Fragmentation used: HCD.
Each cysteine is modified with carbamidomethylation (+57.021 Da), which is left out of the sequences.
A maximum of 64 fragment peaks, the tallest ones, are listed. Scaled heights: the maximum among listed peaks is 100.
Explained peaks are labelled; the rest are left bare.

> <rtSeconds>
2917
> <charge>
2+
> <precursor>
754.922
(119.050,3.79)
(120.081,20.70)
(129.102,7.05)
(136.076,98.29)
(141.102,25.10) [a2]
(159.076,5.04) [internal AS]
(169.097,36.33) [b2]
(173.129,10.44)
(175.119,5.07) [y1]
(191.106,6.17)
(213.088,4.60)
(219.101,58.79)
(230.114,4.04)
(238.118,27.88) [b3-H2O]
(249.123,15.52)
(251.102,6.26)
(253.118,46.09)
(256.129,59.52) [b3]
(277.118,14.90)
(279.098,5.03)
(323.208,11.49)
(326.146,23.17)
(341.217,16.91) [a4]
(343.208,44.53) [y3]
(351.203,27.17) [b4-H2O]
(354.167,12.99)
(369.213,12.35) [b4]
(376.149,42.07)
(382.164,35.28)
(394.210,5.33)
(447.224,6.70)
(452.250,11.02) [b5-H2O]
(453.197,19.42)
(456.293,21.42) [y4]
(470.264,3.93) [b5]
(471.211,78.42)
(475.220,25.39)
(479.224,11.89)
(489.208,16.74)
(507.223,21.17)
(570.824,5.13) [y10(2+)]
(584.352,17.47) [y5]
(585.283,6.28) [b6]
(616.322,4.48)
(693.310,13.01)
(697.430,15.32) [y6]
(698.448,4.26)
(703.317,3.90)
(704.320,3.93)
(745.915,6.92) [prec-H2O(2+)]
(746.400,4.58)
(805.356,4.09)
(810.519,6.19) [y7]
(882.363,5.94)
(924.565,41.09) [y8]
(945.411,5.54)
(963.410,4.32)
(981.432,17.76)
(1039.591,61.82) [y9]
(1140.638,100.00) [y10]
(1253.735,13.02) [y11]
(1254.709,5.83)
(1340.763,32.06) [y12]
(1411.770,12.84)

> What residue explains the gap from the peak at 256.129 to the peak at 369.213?
A gap of 113.084 fits leucine or isoleucine (L/I), residue mass 113.084.

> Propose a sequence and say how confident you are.
PASITDNLLQLPAR [0.99]

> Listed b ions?
b2, b3, b4, b5 and b6.

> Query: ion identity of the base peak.
Peak at m/z 1140.638, assigned y10: the last 10 residues (TDNLLQLPAR), charge 1+.